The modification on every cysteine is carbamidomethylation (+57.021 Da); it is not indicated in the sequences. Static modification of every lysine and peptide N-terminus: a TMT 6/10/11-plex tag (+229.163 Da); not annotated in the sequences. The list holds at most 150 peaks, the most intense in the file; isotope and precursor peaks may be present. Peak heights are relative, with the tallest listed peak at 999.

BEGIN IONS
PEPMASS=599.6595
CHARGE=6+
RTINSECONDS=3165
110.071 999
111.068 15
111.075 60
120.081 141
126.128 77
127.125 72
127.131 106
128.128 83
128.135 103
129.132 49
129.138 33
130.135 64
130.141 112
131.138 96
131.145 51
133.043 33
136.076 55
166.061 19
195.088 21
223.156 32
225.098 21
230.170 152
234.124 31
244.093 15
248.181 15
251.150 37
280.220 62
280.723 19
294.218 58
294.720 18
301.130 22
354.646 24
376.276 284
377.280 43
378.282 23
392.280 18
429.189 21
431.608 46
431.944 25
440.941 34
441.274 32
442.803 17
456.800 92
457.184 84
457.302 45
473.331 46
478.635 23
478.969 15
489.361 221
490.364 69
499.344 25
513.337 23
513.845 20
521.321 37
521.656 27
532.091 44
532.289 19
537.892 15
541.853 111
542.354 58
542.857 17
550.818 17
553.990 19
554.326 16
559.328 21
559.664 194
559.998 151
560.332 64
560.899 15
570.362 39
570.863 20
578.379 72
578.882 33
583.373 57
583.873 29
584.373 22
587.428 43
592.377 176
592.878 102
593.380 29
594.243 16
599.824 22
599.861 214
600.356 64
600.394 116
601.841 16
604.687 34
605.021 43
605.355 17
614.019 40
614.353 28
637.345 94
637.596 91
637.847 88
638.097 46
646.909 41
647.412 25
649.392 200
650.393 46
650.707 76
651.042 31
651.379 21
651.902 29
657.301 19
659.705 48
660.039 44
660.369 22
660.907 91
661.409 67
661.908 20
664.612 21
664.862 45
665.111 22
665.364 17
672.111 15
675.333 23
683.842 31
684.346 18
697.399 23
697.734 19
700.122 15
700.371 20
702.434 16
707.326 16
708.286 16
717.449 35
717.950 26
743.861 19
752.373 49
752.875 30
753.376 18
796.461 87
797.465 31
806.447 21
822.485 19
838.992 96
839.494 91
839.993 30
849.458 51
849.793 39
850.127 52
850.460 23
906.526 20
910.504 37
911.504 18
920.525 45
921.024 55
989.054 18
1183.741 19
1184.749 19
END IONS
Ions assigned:
110.071	imm H
111.075	imm H isotope
120.081	imm F
126.128	tag reporter
127.125	tag reporter
127.131	tag reporter
128.128	tag reporter
128.135	tag reporter
129.132	tag reporter
129.138	tag reporter
130.135	tag reporter
130.141	tag reporter
131.138	tag reporter
131.145	tag reporter
133.043	imm C(cam)
136.076	imm Y
195.088	internal HG
223.156	internal HL-CO
230.170	intact tag
244.093	internal QD
251.150	internal HL
294.218	b1++
294.720	b1++ isotope
301.130	internal YH
376.276	y1
377.280	y1 isotope
378.282	y1 2nd isotope
392.280	b3++
440.941	b8+++
441.274	b8+++ isotope
456.800	b4++
457.184	internal HGFD
457.302	b4++ isotope
478.635	b9+++
478.969	b9+++ isotope
489.361	y2
490.364	y2 isotope
513.337	b5++
521.321	b10+++
521.656	b10+++ isotope
541.853	b6++
542.354	b6++ isotope
542.857	b6++ 2nd isotope
559.664	b11+++
559.998	b11+++ isotope
560.332	b11+++ 2nd isotope
583.373	b7-H2O++
583.873	b7-H2O++ isotope
584.373	b7-H2O++ 2nd isotope
587.428	b1
592.377	b7++
592.878	b7++ isotope
593.380	b7++ 2nd isotope
614.019	b12+++
614.353	b12+++ isotope
649.392	y3
650.393	y3 isotope
651.902	b8-H2O++
659.705	b13+++
660.039	b13+++ isotope
660.369	b13+++ 2nd isotope
660.907	b8++
661.409	b8++ isotope
661.908	b8++ 2nd isotope
675.333	y9-NH3++
683.842	y9++
684.346	y9++ isotope
697.399	b14+++
697.734	b14+++ isotope
717.449	b9++
717.950	b9++ isotope
743.861	y10-NH3++
752.373	y10++
752.875	y10++ isotope
753.376	y10++ 2nd isotope
796.461	y4
797.465	y4 isotope
838.992	b11++
839.494	b11++ isotope
839.993	b11++ 2nd isotope
849.458	b18+++
849.793	b18+++ isotope
850.127	b18+++ 2nd isotope
850.460	b18+++ 3rd isotope
910.504	y5
911.504	y5 isotope
920.525	b12++
921.024	b12++ isotope
989.054	b13++
1183.741	b7
1184.749	b7 isotope
ID: KPVELGTHLQDYHIHGFDHNFCLK, 0.99
Mods: only the fixed ones
Molecular formula: C156[13C]12H253N40[15N]3O42S
Intensity explained: 75%
Bonds covered: 20 of 23
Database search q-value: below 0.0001
Protein match: Galactose mutarotase (Galm, Q8K157)
Residues: 226-249
Measured neutral mass: 3591.913 Da

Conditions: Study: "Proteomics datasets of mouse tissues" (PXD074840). The sample derives from Mus musculus. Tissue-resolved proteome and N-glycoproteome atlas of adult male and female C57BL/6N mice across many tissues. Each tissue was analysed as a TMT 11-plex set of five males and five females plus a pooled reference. The sample: strain: C57BL/6N; sex: male and female mixed in TMT set. The digest was prepared with trypsin. MS2 spectra: HCD, acquired on Orbitrap Exploris 240.